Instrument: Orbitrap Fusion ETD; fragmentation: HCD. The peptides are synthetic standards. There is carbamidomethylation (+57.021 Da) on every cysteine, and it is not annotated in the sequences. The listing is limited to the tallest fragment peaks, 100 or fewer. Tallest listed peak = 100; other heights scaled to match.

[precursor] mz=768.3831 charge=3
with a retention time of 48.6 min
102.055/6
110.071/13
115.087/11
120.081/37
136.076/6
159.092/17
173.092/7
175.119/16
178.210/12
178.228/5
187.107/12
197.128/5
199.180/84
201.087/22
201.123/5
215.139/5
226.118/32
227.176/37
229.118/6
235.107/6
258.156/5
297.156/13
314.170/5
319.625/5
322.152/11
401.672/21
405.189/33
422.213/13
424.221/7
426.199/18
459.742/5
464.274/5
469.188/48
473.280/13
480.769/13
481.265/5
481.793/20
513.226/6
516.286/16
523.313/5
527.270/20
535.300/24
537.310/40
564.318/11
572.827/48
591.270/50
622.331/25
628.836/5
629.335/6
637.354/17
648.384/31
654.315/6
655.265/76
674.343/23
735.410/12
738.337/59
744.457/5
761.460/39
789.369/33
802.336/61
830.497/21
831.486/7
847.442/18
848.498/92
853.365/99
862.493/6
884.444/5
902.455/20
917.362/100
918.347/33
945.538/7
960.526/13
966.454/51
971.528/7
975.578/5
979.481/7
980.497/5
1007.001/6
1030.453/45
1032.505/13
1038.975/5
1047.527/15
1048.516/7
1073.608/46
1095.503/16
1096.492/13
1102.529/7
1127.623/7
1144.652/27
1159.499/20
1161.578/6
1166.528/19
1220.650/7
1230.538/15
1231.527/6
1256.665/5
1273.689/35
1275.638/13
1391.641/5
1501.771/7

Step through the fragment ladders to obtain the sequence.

With m/z 768.3831 and charge 3+, the precursor has a neutral mass of 2302.127 Da.

Take water plus a proton (19.018) as the start and read the y series from the C-terminus:
y1 175.119: +156.101 = R
y2 322.152: +147.033 = M(+15.99)
y3 469.188: +147.036 = M(+15.99)
y4 655.265: +186.077 = W
y5 802.336: +147.071 = F
y6 917.362: +115.026 = D
y7 1030.453: +113.091 = L/I
y8 1159.499: +129.046 = E
y9 1230.538: +71.039 = A
How far from the last y ion to MH+? 1072.60 = a stretch of undetermined residues

Take a proton (1.007) as the start and read the b series from the N-terminus:
b2 227.176: +226.169 = a gap consistent with L/I + L/I
b? 648.384: +421.208 = a stretch of undetermined residues
b? 761.460: +113.076 = L/I
b? 848.498: +87.038 = S
b? 945.538: +97.040 = P
b? 1073.608: +128.070 = Q
b? 1144.652: +71.044 = A
b? 1273.689: +129.037 = E

Reading, N- to C-terminus: [226.169 Da][421.208 Da]LSPQAELDFWM[+15.9949]M[+15.9949]R (unresolved stretches are given as masses). Read L as L or I.

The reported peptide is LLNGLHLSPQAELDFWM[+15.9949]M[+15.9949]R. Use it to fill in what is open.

226.169 = LL (calculated 226.168)
421.208 = NGLH (calculated 421.207)
Total: 2302.124 Da calculated, 2302.127 Da from the precursor.

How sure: very strong, 99%
Interpreted peaks:
- y6, 917.362
- y6-64, 853.365
- b8, 848.498
- a2, 199.180
- y4, 655.265
- y5, 802.336
- y5-64, 738.337
- y7-64, 966.454
- y4-64, 591.270
- y3, 469.188
- b11^2, 572.827
- b10, 1073.608
- y7, 1030.453
- b10^2, 537.310
- b7, 761.460
- b2, 227.176
- immonium F, 120.081
- b12, 1273.689
- y3-64, 405.189
- int PQ, 226.118
- b6, 648.384
- b11, 1144.652
- int AE, 201.087
- b8-18, 830.497
- y5^2, 401.672
- y8, 1159.499
- y9-64, 1166.528
- int PQAE, 426.199
- immonium W, 159.092
- b12^2, 637.354
- y1, 175.119
- y18^2, 1095.503
- y9, 1230.538
- int NGLH, 422.213
- int PQA, 297.156
- immonium H, 110.071
- b9^2, 473.280
- b11-17^2, 564.318
- y2, 322.152
- int AE-28, 173.092
- b9, 945.538
- b8-17, 831.486
- b11-17, 1127.623
- b14, 1501.771
- int PQAELD, 654.315
- int LD, 229.118
- y9 isotope, 1231.527
- immonium E, 102.055
- b12-17^2 isotope, 629.335
- y4-17^2, 319.625
- y17^2, 1038.975
- y2-64, 258.156
- y11-64, 1391.641
- b12-17^2, 628.836
- int AEL, 314.170
- b9-18^2, 464.274
- b7-17, 744.457
- b12-17, 1256.665
- int LS, 201.123